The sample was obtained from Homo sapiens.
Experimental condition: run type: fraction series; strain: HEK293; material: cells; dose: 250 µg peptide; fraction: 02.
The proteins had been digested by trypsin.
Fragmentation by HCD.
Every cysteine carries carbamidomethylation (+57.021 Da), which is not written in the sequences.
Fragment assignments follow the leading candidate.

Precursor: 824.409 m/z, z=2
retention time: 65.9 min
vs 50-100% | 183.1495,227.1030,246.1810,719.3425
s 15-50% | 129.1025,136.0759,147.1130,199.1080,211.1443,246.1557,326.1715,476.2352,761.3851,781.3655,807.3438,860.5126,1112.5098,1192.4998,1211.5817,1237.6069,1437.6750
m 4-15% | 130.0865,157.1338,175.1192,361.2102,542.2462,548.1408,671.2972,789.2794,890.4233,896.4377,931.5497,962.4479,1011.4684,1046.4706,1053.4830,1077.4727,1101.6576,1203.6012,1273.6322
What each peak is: y1 +K (147.1130) | y2 +V (246.1810) | y3 +D (361.2102) | y4 +N[Deamidated] (476.2352) | y7 +EYK (896.4377) | y8 +D (1011.4684) | y9 +T (1112.5098) | y10 +V (1211.5817) | y12 +PE (1437.6750) | y12^2 (719.3425) | b2 +PL (211.1443) | y1-18 (129.1025) | y1-17 (130.0865) | a2 (183.1495) | internal PE-28 (199.1080) | internal PE (227.1030) | internal PEV (326.1715) | internal PEVTD (542.2462) | imm Y (136.0759)
Shortlist:
1. PLPEVTDEYKN[Deamidated]DVK, probability 99%
Elemental formula: C73H114N16O27; Theoretical neutral mass: 1646.8039 Da; Taxon: Homo sapiens; Neutral mass: 1646.803 Da